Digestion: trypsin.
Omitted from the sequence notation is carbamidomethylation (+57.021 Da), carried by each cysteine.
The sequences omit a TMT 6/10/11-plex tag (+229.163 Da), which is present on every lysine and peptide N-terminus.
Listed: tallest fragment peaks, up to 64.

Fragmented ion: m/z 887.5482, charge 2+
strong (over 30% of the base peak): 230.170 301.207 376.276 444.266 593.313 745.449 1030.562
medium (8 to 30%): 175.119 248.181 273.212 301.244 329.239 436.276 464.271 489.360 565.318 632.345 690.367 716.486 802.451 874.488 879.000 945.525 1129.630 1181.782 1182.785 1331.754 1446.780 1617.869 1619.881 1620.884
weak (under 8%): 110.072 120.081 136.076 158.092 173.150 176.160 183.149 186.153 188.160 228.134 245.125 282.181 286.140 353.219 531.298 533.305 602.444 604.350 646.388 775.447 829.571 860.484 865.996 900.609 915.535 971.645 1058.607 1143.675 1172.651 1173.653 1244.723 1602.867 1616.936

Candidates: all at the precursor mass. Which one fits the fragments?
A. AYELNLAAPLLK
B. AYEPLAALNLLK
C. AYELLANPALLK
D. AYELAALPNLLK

It is B, AYEPLAALNLLK. How many b and y ions match? 8 for A, 16 for B, 8 for C and 10 for D.

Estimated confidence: firm, 99%
Peaks accounted for: 136.076 immonium Y | 230.170 cleaved tag | 273.212 a(1)+ | 282.181 PLA internal | 301.207 b(1)+ | 353.219 PLAA internal | 376.276 y(1)+ | 436.276 a(2)+ | 464.271 b(2)+ | 489.360 y(2)+ | 565.318 a(3)+ | 593.313 b(3)+ | 602.444 y(3)+ | 690.367 b(4)+ | 716.486 y(4)+ | 829.571 y(5)+ | 874.488 b(6)+ | 900.609 y(6)+ | 945.525 b(7)+ | 971.645 y(7)+ | 1058.607 b(8)+ | 1172.651 b(9)+ | 1173.653 b(9)+ isotope | 1181.782 y(9)+ | 1182.785 y(9)+ isotope
Looks chimeric with: VDSTLGLDVIGTLSR, charge 2, m/z 888.01; its peaks: 175.119 y(1)+ | 444.266 b(2)+ | 531.298 b(3)+ | 533.305 y(5)+ | 632.345 b(4)+ | 646.388 y(6)+ | 802.451 b(6)+ | 860.484 y(8)+ | 915.535 b(7)+ | 1030.562 b(8)+ | 1129.630 b(9)+ | 1143.675 y(11)+ | 1244.723 y(12)+ | 1331.754 y(13)+ | 1446.780 y(14)+